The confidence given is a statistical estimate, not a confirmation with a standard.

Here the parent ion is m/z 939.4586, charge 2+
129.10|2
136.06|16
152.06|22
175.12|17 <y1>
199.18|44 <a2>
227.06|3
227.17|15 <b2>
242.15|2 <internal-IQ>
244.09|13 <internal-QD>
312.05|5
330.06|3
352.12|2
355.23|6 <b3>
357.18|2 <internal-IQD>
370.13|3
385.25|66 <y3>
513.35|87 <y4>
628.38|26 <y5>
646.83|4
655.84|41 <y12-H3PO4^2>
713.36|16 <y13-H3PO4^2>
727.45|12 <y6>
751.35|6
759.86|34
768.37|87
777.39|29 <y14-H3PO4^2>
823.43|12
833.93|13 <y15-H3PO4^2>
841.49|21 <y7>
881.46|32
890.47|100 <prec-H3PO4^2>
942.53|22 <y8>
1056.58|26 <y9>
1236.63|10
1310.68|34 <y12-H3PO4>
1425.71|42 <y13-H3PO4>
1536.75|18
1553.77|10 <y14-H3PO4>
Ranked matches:
* LIQDGS(+79.97)QNTNVDKPLR, probability 99%
Chemical formula: C75H129N24O30P; Calculated monoisotopic mass: 1876.9044 Da; Intensity explained: 71%; Backbone bonds with an ion: 10 of 15; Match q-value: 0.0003; Taxon: Homo sapiens; Neutral mass: 1876.903 Da; Specificity: one end was not made by the enzyme; Stretches of unproven order: D4-Q7, P14-L15

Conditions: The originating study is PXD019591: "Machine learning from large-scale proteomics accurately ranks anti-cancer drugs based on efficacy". Sample from Homo sapiens. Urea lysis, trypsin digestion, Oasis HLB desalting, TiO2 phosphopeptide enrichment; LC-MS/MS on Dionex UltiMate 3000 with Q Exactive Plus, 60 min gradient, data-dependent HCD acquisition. Sample conditions: material: cancer cell line. Enzymatic digestion was performed using trypsin. Acquisition was done on Q Exactive Plus.